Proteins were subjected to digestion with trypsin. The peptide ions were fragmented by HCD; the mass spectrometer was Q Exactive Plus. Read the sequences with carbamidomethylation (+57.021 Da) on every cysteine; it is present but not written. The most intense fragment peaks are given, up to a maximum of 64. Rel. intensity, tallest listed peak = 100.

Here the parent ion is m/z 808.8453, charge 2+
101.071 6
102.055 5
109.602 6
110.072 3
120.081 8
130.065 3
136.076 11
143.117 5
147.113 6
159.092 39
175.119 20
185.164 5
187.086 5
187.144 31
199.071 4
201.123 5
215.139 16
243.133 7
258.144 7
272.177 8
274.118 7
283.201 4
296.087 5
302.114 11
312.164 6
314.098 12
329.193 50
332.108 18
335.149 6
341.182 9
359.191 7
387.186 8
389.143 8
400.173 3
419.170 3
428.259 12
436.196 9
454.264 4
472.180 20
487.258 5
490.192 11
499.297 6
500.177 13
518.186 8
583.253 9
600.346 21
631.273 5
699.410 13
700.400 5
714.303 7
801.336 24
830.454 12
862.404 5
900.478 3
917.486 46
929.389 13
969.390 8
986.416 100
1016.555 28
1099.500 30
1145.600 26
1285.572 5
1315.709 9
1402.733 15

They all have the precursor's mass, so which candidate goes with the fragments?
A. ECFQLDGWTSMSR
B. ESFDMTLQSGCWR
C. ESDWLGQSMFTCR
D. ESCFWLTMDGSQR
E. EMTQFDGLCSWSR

C fits best. Ion types: b and y; matched: 1 for A, 1 for B, 12 for C, 1 for D and 2 for E.

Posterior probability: 0.99
Peak identities: 986.416 y8; 159.092 imm. W; 1099.500 y9; 801.336 y6; 175.119 y1; 332.108 b3; 500.177 b4-H2O; 929.389 y7; 314.098 b3-H2O; 490.192 a4; 302.114 int. DW; 436.196 y3; 969.390 y8-NH3; 120.081 imm. F; 518.186 b4; 389.143 int. SDW; 274.118 int. DW-CO; 714.303 y5; 335.149 y2; 101.071 imm. Q; 631.273 b5; 102.055 a1; 1285.572 y10; 199.071 b2-H2O; 419.170 y3-NH3
Probably co-isolated: TLSGLEVSMVTAVPGR [z=2] - 215.139 b2; 329.193 y3; 359.191 b4; 428.259 y4; 499.297 y5; 600.346 y6; 699.410 y7; 830.454 y8; 917.486 y9; 1016.555 y10; 1145.600 y11; 1402.733 y14